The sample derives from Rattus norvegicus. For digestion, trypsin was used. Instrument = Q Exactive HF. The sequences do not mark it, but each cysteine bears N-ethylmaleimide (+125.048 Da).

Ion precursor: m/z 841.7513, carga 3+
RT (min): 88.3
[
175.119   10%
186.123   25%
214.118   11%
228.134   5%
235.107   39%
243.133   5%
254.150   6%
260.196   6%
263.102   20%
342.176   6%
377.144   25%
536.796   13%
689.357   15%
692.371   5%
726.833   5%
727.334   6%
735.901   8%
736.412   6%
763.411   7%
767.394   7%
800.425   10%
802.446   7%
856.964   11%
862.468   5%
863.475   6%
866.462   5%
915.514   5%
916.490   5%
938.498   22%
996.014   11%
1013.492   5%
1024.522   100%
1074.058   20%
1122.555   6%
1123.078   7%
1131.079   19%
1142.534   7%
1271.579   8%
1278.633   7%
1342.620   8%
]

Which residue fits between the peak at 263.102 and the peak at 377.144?
The spacing comes out at 114.042. That corresponds to asparagine (N), residue mass 114.043.

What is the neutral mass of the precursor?
M = (m/z − 1.00728) × 3 = 2522.232 Da.

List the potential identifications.
1. DFNVGDYIEAVLDRNLAENISR: 0.99

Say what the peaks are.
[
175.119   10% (y1)
186.123   25% (none)
214.118   11% (none)
228.134   5% (internal NL)
235.107   39% (a2)
243.133   5% (internal IE)
254.150   6% (none)
260.196   6% (none)
263.102   20% (b2)
342.176   6% (none)
377.144   25% (b3)
536.796   13% (y9++)
689.357   15% (y6)
692.371   5% (none)
726.833   5% (none)
727.334   6% (none)
735.901   8% (y13++)
736.412   6% (none)
763.411   7% (none)
767.394   7% (none)
800.425   10% (y14++)
802.446   7% (y7)
856.964   11% (y15++)
862.468   5% (none)
863.475   6% (none)
866.462   5% (none)
915.514   5% (none)
916.490   5% (y8)
938.498   22% (y16++)
996.014   11% (y17++)
1013.492   5% (none)
1024.522   100% (y18++)
1074.058   20% (y19++)
1122.555   6% (b20-H2O++)
1123.078   7% (none)
1131.079   19% (y20++)
1142.534   7% (none)
1271.579   8% (none)
1278.633   7% (none)
1342.620   8% (none)
]
Likely co-fragmented peptide: NVQAEEM[Oxidation]VEFSSGLK, charge 2, m/z 842.40; its peaks: b2 214.118, y2 260.196, b3 342.176, y7 767.394, y8 866.462, y9 1013.492, y10 1142.534, y11 1271.579, y12 1342.620